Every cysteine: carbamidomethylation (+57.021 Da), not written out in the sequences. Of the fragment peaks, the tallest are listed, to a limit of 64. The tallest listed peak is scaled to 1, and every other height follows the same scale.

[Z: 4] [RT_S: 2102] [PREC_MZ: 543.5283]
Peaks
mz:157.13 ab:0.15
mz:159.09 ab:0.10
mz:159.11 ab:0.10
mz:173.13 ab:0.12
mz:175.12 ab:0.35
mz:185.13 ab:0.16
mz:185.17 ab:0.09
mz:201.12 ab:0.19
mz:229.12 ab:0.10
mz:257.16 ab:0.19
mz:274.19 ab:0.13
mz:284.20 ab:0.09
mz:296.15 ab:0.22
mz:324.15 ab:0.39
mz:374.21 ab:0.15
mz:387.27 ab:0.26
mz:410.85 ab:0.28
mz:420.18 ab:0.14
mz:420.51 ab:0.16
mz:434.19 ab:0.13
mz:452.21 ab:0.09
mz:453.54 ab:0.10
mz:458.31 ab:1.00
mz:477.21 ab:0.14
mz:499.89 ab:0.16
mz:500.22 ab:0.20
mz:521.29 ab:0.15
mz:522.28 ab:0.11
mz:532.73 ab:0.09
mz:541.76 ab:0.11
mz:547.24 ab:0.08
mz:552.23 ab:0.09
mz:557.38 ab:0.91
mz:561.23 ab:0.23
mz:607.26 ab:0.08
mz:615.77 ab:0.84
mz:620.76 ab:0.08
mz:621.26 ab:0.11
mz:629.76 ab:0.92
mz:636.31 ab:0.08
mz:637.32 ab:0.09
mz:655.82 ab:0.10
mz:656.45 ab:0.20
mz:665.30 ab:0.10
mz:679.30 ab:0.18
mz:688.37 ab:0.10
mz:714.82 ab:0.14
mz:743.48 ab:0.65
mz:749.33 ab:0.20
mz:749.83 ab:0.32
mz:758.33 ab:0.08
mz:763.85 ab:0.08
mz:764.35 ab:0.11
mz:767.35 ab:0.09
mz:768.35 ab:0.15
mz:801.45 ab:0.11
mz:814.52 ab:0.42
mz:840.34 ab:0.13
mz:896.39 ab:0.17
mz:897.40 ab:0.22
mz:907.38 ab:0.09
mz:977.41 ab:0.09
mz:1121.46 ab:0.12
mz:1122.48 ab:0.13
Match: HWQMQEHSGHVASVVAIVR
Confidence: 99%
Formula: C95H147N31O26S
Monoisotopic mass: 2170.0854 Da
Explained intensity: 64%
Cleavages seen: 15 of 18
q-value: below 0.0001
Peak identities: 175.12 y1; 274.19 y2; 387.27 y3; 458.31 y4; 557.38 y5; 656.45 y6; 743.48 y7; 814.52 y8; 324.15 b2; 452.21 b3; 840.34 b6; 977.41 b7; 532.73 b8^2+; 1121.46 b9; 561.23 b9^2+; 629.76 b10^2+; 420.18 b10^3+; 679.30 b11^2+; 714.82 b12^2+; 758.33 b13^2+; 257.16 y2-NH3; 552.23 b9-H2O^2+; 620.76 b10-H2O^2+; 749.33 b13-H2O^2+; 296.15 a2; 157.13 internal AI-CO; 185.13 internal AI; 284.20 internal VAI; 159.09 Imm-W; 420.51 b10^3+ iso1; 621.26 b10-H2O^2+ iso1; 749.83 b13-H2O^2+ iso1
Probably mixed in: VTDLDGKEMDFAAGR (3+), giving 201.12 b2; 374.21 y4; 521.29 y5; 636.31 y6; 767.35 y7; 896.39 y8

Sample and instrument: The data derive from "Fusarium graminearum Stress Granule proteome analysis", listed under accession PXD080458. Biological source: Fusarium graminearum. Conditions of this sample: extract: stress granule-enriched fraction. Proteolysis: trypsin. MS instrument: Q Exactive.